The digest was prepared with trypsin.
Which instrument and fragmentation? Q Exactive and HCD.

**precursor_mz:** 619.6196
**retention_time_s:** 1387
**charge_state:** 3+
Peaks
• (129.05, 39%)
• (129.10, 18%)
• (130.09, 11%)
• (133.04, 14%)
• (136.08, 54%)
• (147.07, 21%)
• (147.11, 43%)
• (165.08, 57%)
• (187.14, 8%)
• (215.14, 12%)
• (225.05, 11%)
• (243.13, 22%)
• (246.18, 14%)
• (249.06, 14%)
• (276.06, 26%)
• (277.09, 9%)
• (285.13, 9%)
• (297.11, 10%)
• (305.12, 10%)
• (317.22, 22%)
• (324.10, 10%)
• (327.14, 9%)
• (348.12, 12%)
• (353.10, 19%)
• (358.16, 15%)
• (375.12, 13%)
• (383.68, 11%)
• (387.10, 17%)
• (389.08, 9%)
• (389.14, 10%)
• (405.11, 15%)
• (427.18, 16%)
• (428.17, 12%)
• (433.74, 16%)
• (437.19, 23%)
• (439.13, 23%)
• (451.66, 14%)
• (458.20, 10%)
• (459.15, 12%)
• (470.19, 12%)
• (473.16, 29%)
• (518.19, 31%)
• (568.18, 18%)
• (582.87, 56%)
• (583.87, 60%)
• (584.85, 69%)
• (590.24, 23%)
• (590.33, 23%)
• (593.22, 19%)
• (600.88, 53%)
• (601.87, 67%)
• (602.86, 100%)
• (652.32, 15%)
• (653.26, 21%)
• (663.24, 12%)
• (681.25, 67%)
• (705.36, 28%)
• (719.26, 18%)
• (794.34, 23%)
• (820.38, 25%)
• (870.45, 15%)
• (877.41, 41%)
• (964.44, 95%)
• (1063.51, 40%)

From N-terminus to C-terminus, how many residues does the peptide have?
Residue count: 16.

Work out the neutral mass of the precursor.
1855.837 Da, which is the difference m/z − 1.00728 multiplied by 3.

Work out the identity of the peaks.
- 129.10: y1-H2O
- 130.09: y1-NH3
- 133.04: immonium C(cam)
- 136.08: immonium Y
- 147.11: y1
- 215.14: a2
- 243.13: b2
- 246.18: y2
- 317.22: y3
- 358.16: b3
- 375.12: int(SGDD)
- 387.10: int(EDC(cam)-H2O)
- 405.11: int(EDC(cam))
- 437.19: int(C(cam)YI)
- 439.13: int(DC(cam)Y)
- 518.19: b4
- 590.33: y5
- 653.26: a5
- 663.24: b5-H2O
- 681.25: b5
- 705.36: y6
- 794.34: b6
- 820.38: y7
- 877.41: y8
- 964.44: y9
- 1063.51: y10

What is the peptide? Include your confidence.
IEDC(cam)YIVSGDDC(cam)IAVK (confident)

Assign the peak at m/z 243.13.
For m/z 243.13, the assignment is b2: the first 2 residues (IE), charge 1+.

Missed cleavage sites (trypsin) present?
No, none.

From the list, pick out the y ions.
y1, y2, y3, y5, y6, y7, y8, y9 and y10.